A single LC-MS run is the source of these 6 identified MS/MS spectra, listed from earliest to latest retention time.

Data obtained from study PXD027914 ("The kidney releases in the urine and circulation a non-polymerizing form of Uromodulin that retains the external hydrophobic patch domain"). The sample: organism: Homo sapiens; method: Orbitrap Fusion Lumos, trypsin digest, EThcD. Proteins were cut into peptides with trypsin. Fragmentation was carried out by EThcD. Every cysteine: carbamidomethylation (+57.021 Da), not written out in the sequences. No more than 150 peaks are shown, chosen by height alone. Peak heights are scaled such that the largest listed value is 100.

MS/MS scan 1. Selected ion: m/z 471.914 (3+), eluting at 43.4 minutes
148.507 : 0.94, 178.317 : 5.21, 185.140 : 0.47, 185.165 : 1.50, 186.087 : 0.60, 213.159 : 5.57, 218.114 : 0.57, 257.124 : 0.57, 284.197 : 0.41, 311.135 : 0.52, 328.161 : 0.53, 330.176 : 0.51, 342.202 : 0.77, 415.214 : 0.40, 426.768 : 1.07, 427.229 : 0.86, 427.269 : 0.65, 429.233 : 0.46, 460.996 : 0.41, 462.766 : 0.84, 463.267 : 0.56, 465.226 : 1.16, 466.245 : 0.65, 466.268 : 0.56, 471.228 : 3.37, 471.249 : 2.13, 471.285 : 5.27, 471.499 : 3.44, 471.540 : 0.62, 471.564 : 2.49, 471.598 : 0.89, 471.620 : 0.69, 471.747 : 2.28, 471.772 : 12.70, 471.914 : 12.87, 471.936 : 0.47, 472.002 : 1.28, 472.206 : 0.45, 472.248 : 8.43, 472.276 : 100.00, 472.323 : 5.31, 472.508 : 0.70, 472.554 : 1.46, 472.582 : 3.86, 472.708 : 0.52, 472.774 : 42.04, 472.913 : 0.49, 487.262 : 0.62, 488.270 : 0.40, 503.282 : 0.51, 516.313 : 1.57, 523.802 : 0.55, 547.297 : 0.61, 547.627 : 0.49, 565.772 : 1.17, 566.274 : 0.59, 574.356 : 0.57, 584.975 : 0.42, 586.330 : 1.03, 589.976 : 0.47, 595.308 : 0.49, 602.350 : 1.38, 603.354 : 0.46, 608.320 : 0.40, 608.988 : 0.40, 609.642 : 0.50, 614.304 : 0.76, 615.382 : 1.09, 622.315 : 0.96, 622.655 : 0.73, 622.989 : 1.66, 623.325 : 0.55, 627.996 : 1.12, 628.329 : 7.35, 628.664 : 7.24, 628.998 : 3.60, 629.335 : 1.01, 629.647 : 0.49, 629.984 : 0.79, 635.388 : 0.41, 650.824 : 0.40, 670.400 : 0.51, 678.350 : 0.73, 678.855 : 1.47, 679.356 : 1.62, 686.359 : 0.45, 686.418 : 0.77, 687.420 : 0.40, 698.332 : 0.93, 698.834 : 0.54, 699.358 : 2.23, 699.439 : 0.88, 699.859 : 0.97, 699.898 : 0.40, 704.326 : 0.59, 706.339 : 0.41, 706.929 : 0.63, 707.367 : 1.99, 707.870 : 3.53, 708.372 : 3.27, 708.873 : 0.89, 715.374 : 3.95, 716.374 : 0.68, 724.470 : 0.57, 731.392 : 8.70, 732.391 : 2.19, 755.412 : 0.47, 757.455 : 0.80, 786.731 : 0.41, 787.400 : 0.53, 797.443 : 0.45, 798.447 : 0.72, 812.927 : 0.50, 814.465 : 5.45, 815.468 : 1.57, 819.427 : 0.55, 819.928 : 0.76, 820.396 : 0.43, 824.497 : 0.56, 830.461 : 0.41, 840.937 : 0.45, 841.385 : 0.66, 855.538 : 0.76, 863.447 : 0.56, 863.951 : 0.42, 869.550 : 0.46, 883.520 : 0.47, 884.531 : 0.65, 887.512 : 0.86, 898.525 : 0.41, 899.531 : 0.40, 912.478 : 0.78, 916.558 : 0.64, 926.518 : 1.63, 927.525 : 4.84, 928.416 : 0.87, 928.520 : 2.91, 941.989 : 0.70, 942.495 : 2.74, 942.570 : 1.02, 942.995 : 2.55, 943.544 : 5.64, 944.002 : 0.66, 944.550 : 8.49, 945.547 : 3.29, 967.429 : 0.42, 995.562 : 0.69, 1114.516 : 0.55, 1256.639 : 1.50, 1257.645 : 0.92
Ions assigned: 565.772 [y10^2], 622.315 [y11^2], 415.214 [y11^3], 650.824 [y12^2], 841.385 [z7], 928.416 [z8], 1114.516 [z10], 614.304 [z11^2], 284.197 [b3], 574.356 [c6], 824.497 [c8], 995.562 [c10], 1256.639 [c12], 471.914 [precursor^3], 707.367 [precursor^2], 566.274 [y10^2 iso1], 1257.645 [c12 iso1]
Peptide call: LGISVSHLNGTCR 0.90
Probably mixed in: ANAAVIDLR, 2+, precursor 471.77. Ions: 186.087 [b2], 257.124 [b3], 328.161 [b4], 427.229 [b5], 516.313 [y4], 615.382 [y5], 686.418 [y6], 757.455 [y7]

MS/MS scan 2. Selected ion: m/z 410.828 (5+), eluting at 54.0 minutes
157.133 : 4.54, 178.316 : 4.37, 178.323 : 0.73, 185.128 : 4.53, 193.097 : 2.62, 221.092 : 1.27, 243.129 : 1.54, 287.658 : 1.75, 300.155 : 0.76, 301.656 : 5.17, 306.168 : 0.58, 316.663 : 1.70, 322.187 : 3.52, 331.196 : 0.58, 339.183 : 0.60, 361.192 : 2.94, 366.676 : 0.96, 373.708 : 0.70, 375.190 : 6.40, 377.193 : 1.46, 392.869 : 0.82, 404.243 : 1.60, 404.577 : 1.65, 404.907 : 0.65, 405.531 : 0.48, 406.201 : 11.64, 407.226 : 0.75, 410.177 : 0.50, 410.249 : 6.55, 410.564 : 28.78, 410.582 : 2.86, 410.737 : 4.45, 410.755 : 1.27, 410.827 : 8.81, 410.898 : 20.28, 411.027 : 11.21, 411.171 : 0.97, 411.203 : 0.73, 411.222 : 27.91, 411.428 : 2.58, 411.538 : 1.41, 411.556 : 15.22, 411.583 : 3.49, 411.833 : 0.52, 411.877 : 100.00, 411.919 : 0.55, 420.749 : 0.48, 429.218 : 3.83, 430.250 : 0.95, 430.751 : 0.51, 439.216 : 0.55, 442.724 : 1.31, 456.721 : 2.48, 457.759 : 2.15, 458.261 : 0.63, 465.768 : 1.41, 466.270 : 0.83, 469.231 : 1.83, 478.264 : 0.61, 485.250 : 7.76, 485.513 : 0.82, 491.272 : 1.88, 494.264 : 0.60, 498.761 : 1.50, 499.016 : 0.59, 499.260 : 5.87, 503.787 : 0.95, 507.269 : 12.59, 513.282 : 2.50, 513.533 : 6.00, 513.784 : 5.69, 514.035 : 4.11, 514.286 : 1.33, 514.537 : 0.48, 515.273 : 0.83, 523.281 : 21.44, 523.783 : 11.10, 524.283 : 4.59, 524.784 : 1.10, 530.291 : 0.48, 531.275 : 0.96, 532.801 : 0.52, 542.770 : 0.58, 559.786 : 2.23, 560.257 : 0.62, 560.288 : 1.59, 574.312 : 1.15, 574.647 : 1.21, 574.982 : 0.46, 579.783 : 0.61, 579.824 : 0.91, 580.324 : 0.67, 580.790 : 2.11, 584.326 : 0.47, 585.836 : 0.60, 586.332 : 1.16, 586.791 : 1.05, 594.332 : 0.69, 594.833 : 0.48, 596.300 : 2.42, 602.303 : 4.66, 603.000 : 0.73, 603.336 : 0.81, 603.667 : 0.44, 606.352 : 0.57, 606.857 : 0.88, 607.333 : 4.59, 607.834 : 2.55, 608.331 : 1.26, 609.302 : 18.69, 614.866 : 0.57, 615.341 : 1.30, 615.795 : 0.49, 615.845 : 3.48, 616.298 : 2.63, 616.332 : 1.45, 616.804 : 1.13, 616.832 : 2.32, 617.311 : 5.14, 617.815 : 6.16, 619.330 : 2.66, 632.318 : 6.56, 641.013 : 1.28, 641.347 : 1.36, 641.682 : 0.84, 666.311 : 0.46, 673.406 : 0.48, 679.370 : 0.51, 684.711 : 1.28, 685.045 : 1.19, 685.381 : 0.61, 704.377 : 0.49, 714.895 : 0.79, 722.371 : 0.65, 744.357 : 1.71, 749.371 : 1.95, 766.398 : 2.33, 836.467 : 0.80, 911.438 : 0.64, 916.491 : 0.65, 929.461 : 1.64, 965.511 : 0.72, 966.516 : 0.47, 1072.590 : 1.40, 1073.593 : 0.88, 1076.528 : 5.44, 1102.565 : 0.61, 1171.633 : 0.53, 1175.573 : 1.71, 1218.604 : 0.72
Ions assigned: 439.216 [z4], 532.801 [z11^2], 574.312 [z16^3], 185.128 [b2], 331.196 [c3], 494.264 [c4], 722.371 [c6], 714.895 [c13^2], 603.000 [c17^3], 641.013 [c18^3], 157.133 [a2], 407.226 [precursor-H2O^5], 410.827 [precursor^5], 513.282 [precursor^4], 411.027 [precursor^5 iso1], 513.533 [precursor^4 iso1], 513.784 [precursor^4 iso2], 514.035 [precursor^4 iso3], 574.647 [z16^3 iso1], 574.982 [z16^3 iso2], 603.336 [c17^3 iso1], 603.667 [c17^3 iso2], 641.347 [c18^3 iso1], 641.682 [c18^3 iso2]
Peptide call: LAEYLDKHGLTAVAIHGNK 0.90

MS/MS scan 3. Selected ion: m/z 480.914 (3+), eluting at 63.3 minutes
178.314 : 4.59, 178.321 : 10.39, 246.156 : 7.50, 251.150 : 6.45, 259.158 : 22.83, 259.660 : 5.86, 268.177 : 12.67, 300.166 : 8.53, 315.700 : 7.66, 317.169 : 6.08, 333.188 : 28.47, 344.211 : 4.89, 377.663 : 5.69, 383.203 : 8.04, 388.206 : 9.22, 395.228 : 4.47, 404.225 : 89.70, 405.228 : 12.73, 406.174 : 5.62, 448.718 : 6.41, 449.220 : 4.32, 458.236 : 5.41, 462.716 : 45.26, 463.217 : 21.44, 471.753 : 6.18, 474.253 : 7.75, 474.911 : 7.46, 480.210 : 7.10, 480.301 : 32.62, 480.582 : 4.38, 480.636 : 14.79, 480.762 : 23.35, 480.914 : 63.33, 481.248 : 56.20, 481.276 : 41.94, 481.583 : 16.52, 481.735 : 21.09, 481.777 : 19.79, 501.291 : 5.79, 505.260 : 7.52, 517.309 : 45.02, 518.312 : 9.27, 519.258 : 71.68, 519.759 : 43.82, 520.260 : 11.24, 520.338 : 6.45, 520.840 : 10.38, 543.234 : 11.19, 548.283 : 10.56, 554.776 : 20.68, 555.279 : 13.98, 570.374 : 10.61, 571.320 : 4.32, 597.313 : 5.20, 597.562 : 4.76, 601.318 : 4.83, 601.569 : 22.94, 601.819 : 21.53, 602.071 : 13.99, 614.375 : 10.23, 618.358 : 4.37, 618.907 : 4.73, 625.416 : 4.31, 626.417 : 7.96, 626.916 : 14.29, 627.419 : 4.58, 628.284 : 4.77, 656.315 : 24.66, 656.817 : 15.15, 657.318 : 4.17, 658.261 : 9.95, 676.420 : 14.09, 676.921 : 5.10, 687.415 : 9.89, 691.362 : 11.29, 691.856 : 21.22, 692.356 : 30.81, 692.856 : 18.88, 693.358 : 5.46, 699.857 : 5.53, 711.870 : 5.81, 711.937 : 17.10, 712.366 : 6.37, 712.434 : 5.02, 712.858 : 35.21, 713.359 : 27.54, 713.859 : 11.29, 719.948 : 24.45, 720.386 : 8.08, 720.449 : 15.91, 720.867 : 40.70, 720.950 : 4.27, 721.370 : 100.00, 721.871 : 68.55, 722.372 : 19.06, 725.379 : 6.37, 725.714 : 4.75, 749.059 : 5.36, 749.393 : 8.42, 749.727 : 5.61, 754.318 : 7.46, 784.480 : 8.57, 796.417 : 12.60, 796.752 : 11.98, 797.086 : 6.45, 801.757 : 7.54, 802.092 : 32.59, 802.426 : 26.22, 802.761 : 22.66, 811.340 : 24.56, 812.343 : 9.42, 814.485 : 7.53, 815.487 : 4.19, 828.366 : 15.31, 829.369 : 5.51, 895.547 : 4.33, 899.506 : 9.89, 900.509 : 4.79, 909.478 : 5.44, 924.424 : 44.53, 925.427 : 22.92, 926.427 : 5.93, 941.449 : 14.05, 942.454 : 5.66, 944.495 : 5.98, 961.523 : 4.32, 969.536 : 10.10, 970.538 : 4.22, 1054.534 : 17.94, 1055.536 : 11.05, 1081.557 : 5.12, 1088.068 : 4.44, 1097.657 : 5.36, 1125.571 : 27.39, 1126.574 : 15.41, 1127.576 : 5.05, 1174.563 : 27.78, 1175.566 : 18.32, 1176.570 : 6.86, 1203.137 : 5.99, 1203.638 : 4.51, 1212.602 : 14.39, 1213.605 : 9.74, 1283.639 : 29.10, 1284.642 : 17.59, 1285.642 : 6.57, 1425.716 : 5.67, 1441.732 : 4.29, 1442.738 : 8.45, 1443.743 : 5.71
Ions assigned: 246.156 [y2], 333.188 [y3], 404.225 [y4], 517.309 [y5], 259.158 [y5^2], 315.700 [y6^2], 687.415 [y7], 344.211 [y7^2], 317.169 [z3], 388.206 [z4], 501.291 [z5], 614.375 [z6], 784.480 [z8], 899.506 [z9], 1174.563 [z11], 656.315 [z12^2], 251.150 [b2], 754.318 [b6], 377.663 [b6^2], 811.340 [b7], 406.174 [b7^2], 924.424 [b8], 462.716 [b8^2], 519.258 [b9^2], 554.776 [b10^2], 268.177 [c2], 383.203 [c3], 543.234 [c4], 658.261 [c5], 828.366 [c7], 941.449 [c8], 1054.534 [c9], 1125.571 [c10], 1212.602 [c11], 1283.639 [c12], 900.509 [z9+H], 1175.566 [z11+H], 474.911 [precursor-H2O^3], 480.914 [precursor^3], 720.867 [precursor^2], 259.660 [y5^2 iso1], 405.228 [y4 iso1], 463.217 [b8^2 iso1], 481.248 [precursor^3 iso1], 481.583 [precursor^3 iso2], 518.312 [y5 iso1], 519.759 [b9^2 iso1], 520.260 [b9^2 iso2], 555.279 [b10^2 iso1], 656.817 [z12^2 iso1], 657.318 [z12^2 iso2], 812.343 [b7 iso1], 829.369 [c7 iso1], 925.427 [b8 iso1], 926.427 [b8 iso2], 942.454 [c8 iso1], 1055.536 [c9 iso1], 1126.574 [c10 iso1], 1127.576 [c10 iso2], 1176.570 [z11+H iso1], 1213.605 [c11 iso1], 1284.642 [c12 iso1], 1285.642 [c12 iso2]
Peptide call: LHDCDLGLLASAR 0.99

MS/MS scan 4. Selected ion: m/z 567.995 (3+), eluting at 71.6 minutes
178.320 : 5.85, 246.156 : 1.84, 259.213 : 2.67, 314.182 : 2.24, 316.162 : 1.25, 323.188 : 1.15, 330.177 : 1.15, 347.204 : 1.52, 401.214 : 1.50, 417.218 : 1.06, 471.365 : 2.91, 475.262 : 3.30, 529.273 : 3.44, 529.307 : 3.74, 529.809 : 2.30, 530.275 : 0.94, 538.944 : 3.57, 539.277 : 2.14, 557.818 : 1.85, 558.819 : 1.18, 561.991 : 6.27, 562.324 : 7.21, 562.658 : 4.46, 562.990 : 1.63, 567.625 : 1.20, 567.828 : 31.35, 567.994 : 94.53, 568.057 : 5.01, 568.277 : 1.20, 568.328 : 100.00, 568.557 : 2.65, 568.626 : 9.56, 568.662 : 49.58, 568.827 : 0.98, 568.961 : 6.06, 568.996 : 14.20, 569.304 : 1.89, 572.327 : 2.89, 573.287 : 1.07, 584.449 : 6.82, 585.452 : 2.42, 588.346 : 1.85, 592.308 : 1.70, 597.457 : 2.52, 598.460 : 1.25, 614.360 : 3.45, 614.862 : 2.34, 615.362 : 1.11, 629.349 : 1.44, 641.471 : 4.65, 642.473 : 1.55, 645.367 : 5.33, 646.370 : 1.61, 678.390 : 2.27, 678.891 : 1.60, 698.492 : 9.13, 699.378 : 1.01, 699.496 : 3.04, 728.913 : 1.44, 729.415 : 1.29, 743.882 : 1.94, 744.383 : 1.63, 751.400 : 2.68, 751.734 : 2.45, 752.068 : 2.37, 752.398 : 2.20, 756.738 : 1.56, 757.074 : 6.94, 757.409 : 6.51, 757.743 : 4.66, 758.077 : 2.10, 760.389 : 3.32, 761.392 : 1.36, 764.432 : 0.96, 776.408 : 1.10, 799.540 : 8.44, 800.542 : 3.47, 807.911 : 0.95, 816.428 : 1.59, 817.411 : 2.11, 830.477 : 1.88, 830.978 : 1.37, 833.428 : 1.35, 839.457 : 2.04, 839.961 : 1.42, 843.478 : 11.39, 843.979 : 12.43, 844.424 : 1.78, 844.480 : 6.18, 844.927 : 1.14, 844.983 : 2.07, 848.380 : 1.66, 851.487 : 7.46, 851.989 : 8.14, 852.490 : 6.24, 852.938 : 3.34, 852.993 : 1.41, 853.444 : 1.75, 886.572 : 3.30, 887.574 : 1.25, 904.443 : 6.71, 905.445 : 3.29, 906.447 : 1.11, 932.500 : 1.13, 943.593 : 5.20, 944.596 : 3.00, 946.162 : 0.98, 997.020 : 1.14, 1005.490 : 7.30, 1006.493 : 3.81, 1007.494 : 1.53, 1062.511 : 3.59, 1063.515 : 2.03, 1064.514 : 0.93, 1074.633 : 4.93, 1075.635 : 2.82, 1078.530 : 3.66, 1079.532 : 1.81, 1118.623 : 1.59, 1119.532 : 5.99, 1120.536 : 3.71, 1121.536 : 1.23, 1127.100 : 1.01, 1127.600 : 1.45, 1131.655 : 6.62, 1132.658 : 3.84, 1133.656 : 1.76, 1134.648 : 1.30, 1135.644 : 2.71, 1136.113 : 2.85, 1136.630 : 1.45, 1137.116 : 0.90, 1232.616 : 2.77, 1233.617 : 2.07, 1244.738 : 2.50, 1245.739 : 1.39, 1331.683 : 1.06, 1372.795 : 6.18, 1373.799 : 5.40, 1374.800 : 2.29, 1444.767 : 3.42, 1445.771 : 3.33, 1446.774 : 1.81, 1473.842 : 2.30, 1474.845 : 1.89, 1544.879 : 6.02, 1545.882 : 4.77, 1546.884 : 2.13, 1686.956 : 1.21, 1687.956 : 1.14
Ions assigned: 246.156 [y2], 347.204 [y3], 475.262 [y4], 588.346 [y5], 645.367 [y6], 323.188 [y6^2], 776.408 [y7], 833.428 [y8], 417.218 [y8^2], 1078.530 [y11], 572.327 [z5], 629.349 [z6], 760.389 [z7], 817.411 [z8], 904.443 [z9], 1005.490 [z10], 1062.511 [z11], 1119.532 [z12], 1232.616 [z13], 1331.683 [z14], 1444.767 [z15], 529.307 [b11^2], 557.818 [b12^2], 614.360 [b13^2], 678.390 [b14^2], 728.913 [b15^2], 764.432 [b16^2], 259.213 [c2], 471.365 [c4], 584.449 [c5], 641.471 [c6], 698.492 [c7], 799.540 [c8], 886.572 [c9], 943.593 [c10], 1074.633 [c11], 1131.655 [c12], 1244.738 [c13], 1372.795 [c14], 1473.842 [c15], 1544.879 [c16], 330.177 [y3-NH3], 314.182 [y6-H2O^2], 761.392 [z7+H], 905.445 [z9+H], 1006.493 [z10+H], 1063.515 [z11+H], 1120.536 [z12+H], 1233.617 [z13+H], 1445.771 [z15+H], 561.991 [precursor-H2O^3], 567.994 [precursor^3], 851.487 [precursor^2], 529.809 [b11^2 iso1], 562.324 [precursor-H2O^3 iso1], 562.658 [precursor-H2O^3 iso2], 562.990 [precursor-H2O^3 iso3], 568.328 [precursor^3 iso1], 568.662 [precursor^3 iso2], 568.996 [precursor^3 iso3], 585.452 [c5 iso1], 614.862 [b13^2 iso1], 615.362 [b13^2 iso2], 642.473 [c6 iso1], 646.370 [y6 iso1], 678.891 [b14^2 iso1], 699.496 [c7 iso1], 729.415 [b15^2 iso1], 800.542 [c8 iso1], 851.989 [precursor^2 iso1], 852.490 [precursor^2 iso2], 852.993 [precursor^2 iso3], 887.574 [c9 iso1], 906.447 [z9+H iso1], 944.596 [c10 iso1], 1007.494 [z10+H iso1], 1064.514 [z11+H iso1], 1075.635 [c11 iso1], 1079.532 [y11 iso1], 1121.536 [z12+H iso1], 1132.658 [c12 iso1], 1133.656 [c12 iso2], 1245.739 [c13 iso1], 1373.799 [c14 iso1], 1374.800 [c14 iso2], 1446.774 [z15+H iso1], 1474.845 [c15 iso1], 1545.882 [c16 iso1], 1546.884 [c16 iso2]
Peptide call: KLLVIGGTSGMGLQTAR 0.99

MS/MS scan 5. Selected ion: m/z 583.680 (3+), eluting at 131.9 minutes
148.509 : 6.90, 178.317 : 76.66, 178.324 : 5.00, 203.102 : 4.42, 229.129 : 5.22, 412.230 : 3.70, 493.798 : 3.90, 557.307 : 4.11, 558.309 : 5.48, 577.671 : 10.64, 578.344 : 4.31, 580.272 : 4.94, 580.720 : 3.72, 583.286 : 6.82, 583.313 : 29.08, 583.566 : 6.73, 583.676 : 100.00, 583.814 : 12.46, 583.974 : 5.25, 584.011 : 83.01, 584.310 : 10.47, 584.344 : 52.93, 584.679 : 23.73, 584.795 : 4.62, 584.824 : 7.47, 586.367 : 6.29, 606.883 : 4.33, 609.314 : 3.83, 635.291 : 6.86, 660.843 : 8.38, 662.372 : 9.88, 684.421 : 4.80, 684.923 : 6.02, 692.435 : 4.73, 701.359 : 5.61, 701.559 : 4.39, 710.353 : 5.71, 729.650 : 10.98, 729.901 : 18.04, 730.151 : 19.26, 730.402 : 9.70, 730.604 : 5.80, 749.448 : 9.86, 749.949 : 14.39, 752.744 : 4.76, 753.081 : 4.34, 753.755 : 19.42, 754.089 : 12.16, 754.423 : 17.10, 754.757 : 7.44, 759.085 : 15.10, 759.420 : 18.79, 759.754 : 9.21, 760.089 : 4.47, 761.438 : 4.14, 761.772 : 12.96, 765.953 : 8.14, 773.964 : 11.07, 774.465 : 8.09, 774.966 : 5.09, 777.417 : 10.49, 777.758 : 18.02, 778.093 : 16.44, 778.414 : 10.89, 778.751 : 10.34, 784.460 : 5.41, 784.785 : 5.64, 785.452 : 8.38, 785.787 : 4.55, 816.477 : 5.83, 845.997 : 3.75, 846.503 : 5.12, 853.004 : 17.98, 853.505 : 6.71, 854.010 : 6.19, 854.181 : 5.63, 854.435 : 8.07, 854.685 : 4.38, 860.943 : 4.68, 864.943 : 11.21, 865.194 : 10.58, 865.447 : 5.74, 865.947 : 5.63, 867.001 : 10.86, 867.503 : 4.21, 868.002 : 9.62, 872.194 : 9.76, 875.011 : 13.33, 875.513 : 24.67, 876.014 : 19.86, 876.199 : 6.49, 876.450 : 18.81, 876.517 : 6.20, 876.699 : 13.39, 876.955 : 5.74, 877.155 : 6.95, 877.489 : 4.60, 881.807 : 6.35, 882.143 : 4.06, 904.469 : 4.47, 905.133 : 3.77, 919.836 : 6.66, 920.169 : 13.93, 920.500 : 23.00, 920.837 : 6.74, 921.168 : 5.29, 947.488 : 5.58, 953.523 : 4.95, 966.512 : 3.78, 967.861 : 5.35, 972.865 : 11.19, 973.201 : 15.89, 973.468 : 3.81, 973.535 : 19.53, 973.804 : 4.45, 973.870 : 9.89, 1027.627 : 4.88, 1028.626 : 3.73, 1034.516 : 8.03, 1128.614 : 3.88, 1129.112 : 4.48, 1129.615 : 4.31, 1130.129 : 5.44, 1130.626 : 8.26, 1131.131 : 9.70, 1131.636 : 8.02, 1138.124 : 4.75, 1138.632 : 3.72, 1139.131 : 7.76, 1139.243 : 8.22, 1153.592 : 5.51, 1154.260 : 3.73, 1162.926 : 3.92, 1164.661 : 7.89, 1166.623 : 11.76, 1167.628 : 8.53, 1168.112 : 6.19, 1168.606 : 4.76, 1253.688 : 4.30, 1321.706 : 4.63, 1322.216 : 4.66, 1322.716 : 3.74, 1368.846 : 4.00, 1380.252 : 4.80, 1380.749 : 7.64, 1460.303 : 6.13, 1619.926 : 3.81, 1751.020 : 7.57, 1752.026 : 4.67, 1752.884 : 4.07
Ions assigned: 692.435 [y12^2], 773.964 [y13^2], 586.367 [z5], 1027.627 [z9], 684.421 [z12^2], 765.953 [z13^2], 816.477 [z14^2], 203.102 [b2], 1164.661 [c10], 1619.926 [c14], 1028.626 [z9+H], 1368.846 [z12+H], 577.671 [precursor-H2O^3], 583.676 [precursor^3], 875.011 [precursor^2], 584.011 [precursor^3 iso1], 584.344 [precursor^3 iso2], 584.679 [precursor^3 iso3], 684.923 [z12^2 iso1], 774.465 [y13^2 iso1], 774.966 [y13^2 iso2], 875.513 [precursor^2 iso1], 876.014 [precursor^2 iso2], 876.517 [precursor^2 iso3]
Peptide call: TTYILNSILQDVIKK 0.90

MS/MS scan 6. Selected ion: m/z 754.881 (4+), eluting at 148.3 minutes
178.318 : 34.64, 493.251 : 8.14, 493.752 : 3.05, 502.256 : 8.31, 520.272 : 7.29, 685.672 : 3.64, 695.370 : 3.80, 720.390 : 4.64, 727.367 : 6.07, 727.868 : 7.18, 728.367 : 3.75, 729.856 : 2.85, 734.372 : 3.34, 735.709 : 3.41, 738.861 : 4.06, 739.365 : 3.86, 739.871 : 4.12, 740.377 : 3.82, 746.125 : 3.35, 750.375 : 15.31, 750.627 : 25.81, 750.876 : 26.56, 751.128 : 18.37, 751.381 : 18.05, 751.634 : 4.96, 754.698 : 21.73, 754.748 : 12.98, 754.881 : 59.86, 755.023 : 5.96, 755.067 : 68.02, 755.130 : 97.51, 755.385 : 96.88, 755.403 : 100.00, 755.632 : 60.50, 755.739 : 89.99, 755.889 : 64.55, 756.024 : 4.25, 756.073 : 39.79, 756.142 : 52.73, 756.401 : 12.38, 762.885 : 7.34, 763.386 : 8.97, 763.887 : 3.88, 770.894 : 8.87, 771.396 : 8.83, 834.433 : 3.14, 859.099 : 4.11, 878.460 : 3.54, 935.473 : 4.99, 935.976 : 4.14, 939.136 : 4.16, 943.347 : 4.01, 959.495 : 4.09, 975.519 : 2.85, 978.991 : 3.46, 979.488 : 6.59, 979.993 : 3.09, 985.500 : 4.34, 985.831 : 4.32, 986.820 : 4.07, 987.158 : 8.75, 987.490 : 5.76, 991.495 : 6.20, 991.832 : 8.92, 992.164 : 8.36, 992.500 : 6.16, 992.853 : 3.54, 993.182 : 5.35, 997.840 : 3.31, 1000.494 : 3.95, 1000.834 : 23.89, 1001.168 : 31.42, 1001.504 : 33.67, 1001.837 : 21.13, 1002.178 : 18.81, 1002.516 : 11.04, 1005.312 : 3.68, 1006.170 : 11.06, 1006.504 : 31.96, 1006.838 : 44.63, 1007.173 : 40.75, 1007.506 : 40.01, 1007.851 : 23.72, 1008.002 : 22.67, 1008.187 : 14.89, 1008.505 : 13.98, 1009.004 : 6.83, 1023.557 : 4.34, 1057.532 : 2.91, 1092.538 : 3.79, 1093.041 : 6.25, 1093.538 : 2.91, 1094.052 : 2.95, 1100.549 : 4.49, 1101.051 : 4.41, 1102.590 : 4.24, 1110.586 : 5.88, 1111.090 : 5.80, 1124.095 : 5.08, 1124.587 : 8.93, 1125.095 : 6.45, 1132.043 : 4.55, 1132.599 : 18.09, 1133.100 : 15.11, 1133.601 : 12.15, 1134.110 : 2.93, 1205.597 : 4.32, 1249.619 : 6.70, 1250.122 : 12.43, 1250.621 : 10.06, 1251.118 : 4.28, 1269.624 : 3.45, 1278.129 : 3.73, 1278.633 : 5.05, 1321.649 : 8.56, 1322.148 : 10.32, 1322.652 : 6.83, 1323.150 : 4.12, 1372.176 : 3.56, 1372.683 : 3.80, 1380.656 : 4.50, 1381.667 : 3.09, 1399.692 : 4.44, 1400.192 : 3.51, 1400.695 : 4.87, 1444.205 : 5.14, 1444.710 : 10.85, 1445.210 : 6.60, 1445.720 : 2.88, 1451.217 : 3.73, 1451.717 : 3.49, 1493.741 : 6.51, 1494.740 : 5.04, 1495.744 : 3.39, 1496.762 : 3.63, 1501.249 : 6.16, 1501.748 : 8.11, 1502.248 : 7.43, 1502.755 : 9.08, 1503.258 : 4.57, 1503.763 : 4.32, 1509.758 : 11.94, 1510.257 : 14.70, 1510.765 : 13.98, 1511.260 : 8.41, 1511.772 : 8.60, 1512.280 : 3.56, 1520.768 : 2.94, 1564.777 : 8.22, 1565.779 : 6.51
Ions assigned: 695.370 [y6], 770.894 [y13^2], 935.473 [y16^2], 978.991 [y17^2], 1100.549 [y20^2], 727.367 [z12^2], 762.885 [z13^2], 1092.538 [z20^2], 1249.619 [z23^2], 1278.129 [z24^2], 1321.649 [z25^2], 1399.692 [z27^2], 520.272 [c6], 834.433 [c9], 1380.656 [c15], 1564.777 [c17], 1444.205 [c28^2], 985.500 [b11-H2O], 750.375 [precursor-H2O^4], 750.627 [precursor-NH3^4], 754.881 [precursor^4], 1006.170 [precursor^3], 727.868 [z12^2 iso1], 728.367 [z12^2 iso2], 750.876 [precursor-NH3^4 iso1], 751.128 [precursor-NH3^4 iso2], 751.381 [precursor-NH3^4 iso3], 755.130 [precursor^4 iso1], 755.385 [precursor^4 iso2], 755.632 [precursor^4 iso3], 763.386 [z13^2 iso1], 763.887 [z13^2 iso2], 771.396 [y13^2 iso1], 935.976 [y16^2 iso1], 979.488 [y17^2 iso1], 979.993 [y17^2 iso2], 1006.504 [precursor^3 iso1], 1006.838 [precursor^3 iso2], 1007.173 [precursor^3 iso3], 1093.041 [z20^2 iso1], 1093.538 [z20^2 iso2], 1101.051 [y20^2 iso1], 1250.122 [z23^2 iso1], 1250.621 [z23^2 iso2], 1251.118 [z23^2 iso3], 1278.633 [z24^2 iso1], 1322.148 [z25^2 iso1], 1322.652 [z25^2 iso2], 1323.150 [z25^2 iso3], 1381.667 [c15 iso1], 1400.192 [z27^2 iso1], 1400.695 [z27^2 iso2], 1444.710 [c28^2 iso1], 1445.210 [c28^2 iso2], 1445.720 [c28^2 iso3], 1565.779 [c17 iso1]
Peptide call: TTGVSGNLSSVGSDTLANLM(+15.99)TLWAEGYKK 0.99